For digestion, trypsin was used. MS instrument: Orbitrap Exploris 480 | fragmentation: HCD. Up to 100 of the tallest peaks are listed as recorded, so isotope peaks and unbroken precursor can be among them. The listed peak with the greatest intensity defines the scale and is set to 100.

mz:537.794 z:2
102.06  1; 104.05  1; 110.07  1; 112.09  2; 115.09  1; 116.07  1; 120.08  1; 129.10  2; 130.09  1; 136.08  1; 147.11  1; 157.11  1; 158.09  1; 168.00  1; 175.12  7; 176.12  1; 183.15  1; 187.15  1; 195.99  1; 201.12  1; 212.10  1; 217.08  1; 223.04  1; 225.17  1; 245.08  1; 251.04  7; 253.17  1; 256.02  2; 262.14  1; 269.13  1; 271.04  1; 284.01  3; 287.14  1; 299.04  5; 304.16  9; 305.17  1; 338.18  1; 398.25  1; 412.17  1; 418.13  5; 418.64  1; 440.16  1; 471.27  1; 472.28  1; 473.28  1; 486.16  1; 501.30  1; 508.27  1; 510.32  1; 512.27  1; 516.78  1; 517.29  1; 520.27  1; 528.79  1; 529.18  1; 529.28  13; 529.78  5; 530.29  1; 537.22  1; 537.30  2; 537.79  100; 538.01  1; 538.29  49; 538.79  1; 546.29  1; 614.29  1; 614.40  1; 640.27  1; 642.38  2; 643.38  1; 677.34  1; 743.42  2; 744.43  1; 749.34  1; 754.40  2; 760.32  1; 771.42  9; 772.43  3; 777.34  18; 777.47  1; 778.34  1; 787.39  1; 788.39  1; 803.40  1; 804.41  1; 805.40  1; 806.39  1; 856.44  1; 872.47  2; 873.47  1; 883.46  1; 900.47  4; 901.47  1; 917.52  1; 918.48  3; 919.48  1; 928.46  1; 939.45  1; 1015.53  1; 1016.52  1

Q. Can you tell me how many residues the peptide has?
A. Its length is 8 residues.

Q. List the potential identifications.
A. RLQMLEER
Conf.: 0.99

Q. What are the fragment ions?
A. 175.12 y1; 304.16 y2; 546.29 y4; 677.34 y5; 805.40 y6; 918.48 y7; 398.25 b3; 642.38 b5; 771.42 b6; 900.47 b7; 157.11 y1-H2O; 158.09 y1-NH3; 287.14 y2-NH3; 787.39 y6-H2O; 253.17 b2-NH3; 512.27 b4-NH3; 754.40 b6-NH3; 743.42 a6; 872.47 a7; 528.79 prec-H2O^2+; 529.28 prec-NH3^2+; 537.79 prec^2+; 102.06 E immonium; 104.05 M immonium; 112.09 R-NH3 immonium; 176.12 y1 isotope; 305.17 y2 isotope; 529.78 prec-NH3^2+ isotope; 530.29 prec-NH3^2+ 2nd isotope; 538.29 prec^2+ isotope; 538.79 prec^2+ 2nd isotope; 643.38 b5 isotope; 744.43 a6 isotope; 772.43 b6 isotope; 873.47 a7 isotope; 901.47 b7 isotope; 919.48 y7 isotope

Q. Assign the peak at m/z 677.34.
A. The signal at m/z 677.34 corresponds to y5, namely the last 5 residues (MLEER), charge 1+.